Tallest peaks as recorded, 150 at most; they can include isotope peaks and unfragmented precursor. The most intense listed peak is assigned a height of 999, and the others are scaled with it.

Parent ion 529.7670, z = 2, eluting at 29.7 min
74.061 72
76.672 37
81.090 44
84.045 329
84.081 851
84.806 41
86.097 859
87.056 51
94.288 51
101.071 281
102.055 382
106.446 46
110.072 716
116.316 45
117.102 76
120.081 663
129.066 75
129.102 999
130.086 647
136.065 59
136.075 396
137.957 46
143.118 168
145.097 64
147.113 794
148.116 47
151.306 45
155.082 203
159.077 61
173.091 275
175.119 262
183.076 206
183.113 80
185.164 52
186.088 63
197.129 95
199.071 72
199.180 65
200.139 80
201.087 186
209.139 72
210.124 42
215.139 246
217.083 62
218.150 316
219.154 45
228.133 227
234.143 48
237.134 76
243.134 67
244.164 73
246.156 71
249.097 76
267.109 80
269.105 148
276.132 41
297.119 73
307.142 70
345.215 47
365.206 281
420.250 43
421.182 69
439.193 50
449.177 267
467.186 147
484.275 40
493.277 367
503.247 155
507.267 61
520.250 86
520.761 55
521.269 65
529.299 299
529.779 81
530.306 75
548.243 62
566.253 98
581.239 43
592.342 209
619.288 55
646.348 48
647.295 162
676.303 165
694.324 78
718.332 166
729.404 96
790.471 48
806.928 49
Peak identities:
y1 +K: 147.113
y2 +A: 218.150
y5 +AGF: 493.277
y6 +V: 592.342
y7 +H: 729.404
y7++: 365.206
b2 +EA: 201.087
b4 +EH: 467.186
b5 +V: 566.253
b7 +AG: 694.324
y1-H2O: 129.102
y1-NH3: 130.086
y2-H2O: 200.139
b2-H2O: 183.076
b4-H2O: 449.177
b5-H2O: 548.243
b6-H2O: 619.288
b7-H2O: 676.303
a1: 102.055
a2: 173.091
a4: 439.193
prec-H2O++: 520.761
int AG-CO: 101.071
int AG: 129.066
int HV-CO: 209.139
int VAG: 228.133
int HV: 237.134
int EH-H2O: 249.097
int EH: 267.109
int AGF: 276.132
immonium E-H2O: 84.045
immonium K-NH3: 84.081
immonium H: 110.072
immonium F: 120.081
y1 iso1: 148.116
y2 iso1: 219.154
Sequences that fit: {"EAEHVAGFAK": "99%"}
Modifications: none; Elemental formula: C47H71N13O15; Mass error: +0.2 ppm; Matched intensity: 63%; Bonds covered: 7 of 9; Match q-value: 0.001

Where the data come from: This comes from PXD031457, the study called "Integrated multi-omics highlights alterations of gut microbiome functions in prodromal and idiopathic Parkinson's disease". Multi-omics study (metagenomics, metatranscriptomics, metabolomics and metaproteomics) of fecal microbiomes from people with Parkinson's disease, people with idiopathic REM sleep behaviour disorder (a prodrome of Parkinson's disease) and healthy controls. These runs are label-free metaproteomics of stool samples, aimed at functional differences of the gut microbiome between the groups. Recorded for this sample: organism: human gut metagenome; material: feces. The peptides result from digestion with trypsin. The instrument in this experiment was Q Exactive HF.